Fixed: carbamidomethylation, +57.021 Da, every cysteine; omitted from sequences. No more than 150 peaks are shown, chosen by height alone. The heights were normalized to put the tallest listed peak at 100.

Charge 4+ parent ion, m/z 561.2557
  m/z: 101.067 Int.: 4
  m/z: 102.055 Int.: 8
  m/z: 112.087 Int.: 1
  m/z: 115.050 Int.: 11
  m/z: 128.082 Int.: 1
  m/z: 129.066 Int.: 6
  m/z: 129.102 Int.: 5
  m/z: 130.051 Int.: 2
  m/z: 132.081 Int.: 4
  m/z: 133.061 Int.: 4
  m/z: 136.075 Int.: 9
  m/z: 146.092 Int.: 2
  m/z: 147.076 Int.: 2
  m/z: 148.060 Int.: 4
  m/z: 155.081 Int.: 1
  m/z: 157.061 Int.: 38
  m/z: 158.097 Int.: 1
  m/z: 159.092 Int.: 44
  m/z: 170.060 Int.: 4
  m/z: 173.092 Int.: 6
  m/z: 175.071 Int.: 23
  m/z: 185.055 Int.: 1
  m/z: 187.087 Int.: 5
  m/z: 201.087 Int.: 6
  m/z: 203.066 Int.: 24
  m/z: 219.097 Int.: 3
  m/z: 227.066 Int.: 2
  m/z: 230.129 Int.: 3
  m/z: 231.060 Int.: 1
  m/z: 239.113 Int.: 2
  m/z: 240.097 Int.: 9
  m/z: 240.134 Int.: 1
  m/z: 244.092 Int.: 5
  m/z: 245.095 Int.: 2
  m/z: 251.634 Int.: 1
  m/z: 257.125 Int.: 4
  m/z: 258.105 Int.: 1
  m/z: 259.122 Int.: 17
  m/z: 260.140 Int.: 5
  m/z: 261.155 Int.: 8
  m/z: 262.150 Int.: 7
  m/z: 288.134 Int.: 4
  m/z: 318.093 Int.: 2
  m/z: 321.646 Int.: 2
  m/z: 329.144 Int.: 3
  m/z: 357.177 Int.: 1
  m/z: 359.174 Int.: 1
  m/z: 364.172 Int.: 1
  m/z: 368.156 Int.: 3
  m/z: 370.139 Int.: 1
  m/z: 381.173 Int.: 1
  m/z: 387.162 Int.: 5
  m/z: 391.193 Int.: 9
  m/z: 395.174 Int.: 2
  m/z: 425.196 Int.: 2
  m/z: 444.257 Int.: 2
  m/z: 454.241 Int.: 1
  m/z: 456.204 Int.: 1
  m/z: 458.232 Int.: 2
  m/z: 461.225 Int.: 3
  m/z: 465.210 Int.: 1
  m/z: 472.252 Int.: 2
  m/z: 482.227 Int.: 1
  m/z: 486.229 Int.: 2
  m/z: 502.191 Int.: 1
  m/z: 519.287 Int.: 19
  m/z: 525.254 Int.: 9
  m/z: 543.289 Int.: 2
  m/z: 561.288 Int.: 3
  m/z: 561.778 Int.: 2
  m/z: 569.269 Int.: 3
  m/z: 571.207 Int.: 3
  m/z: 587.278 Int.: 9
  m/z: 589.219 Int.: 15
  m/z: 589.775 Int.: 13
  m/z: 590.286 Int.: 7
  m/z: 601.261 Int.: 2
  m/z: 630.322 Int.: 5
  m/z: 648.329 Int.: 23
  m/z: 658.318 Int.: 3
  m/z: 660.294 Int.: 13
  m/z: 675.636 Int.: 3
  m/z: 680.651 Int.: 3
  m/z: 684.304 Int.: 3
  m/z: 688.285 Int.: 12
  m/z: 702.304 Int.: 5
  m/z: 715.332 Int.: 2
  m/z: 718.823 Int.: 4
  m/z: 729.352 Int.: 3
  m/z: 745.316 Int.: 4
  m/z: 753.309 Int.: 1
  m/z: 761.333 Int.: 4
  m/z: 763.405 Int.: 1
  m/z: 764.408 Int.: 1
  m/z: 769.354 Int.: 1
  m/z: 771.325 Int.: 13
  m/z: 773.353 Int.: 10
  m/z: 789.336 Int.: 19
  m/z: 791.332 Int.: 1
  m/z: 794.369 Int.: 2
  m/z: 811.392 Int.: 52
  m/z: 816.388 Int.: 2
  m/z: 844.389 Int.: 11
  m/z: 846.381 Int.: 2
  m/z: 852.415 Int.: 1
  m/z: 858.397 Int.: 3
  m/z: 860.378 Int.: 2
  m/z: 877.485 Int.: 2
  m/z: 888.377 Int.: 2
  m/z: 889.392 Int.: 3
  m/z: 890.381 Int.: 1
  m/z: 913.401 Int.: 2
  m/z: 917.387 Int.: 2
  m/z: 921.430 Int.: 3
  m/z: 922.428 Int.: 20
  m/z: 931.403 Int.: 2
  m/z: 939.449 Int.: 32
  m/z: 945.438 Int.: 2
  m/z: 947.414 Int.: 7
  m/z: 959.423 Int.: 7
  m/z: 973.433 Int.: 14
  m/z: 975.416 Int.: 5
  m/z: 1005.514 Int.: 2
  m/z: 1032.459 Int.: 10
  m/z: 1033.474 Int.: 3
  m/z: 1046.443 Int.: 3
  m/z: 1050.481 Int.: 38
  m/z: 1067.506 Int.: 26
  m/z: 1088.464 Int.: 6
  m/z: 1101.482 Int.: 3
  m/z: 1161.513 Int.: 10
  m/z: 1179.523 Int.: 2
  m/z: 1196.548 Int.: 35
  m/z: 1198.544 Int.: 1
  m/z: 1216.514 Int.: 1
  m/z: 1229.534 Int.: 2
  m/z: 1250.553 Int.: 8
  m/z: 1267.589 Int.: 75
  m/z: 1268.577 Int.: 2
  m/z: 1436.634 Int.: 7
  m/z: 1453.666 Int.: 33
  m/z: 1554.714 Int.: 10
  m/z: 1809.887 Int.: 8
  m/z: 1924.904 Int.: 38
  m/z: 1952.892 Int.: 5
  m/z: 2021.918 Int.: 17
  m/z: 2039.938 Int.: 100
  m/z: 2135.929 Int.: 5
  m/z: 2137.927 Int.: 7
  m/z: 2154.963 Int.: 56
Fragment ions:
ion	m/z
y2	262.150
y3	391.193
y4	519.287
y5	648.329
y6	811.392
y7	939.449
y8	1067.506
y9	1196.548
y10	1267.589
y11	1453.666
y12	1554.714
y14	1809.887
y15	1924.904
y16	2039.938
y16+++	680.651
y17	2154.963
b2	203.066
b3	318.093
b5	589.219
b6	688.285
b7	789.336
b7++	395.174
b8	975.416
b9	1046.443
y4-NH3++	251.634
y5-H2O	630.322
y6-NH3	794.369
y7-NH3	922.428
y7-H2O++	461.225
y8-NH3	1050.481
y8-H2O++	525.254
y9-NH3	1179.523
y9-H2O++	589.775
y10-NH3	1250.553
y11-NH3	1436.634
y11-NH3++	718.823
y12-NH3++	769.354
y16-H2O	2021.918
y17-NH3	2137.927
b2-H2O	185.055
b5-H2O	571.207
b7-H2O	771.325
a2	175.071
a6	660.294
a8	947.414
int(AE-CO)	173.092
int(AE)	201.087
int(DD)	231.060
int(EQ-H2O)	240.097
int(QQ)	257.125
int(EQ)	258.105
int(TW-CO)	260.140
int(TW)	288.134
int(AEQ)	329.144
int(DDR)	387.162
int(DRVT)	472.252
int(DDRV)	486.229
int(DDDR)	502.191
int(EKER)	543.289
immonium E	102.055
immonium R-NH3	112.087
immonium Y	136.075
immonium W	159.092
ID: SDDDRVTWAEQQYEKERS
Certainty: 0.99
Modified residues: none; Molecular formula: C93H140N28O37; Cleavages seen: 16 of 17; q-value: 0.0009; Order not shown by the fragments: R17-S18

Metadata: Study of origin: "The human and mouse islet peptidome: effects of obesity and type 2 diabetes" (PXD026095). The study covers Homo sapiens and Mus musculus. Digestion: none; peptides measured without protease treatment. The mass spectrometer was Q Exactive.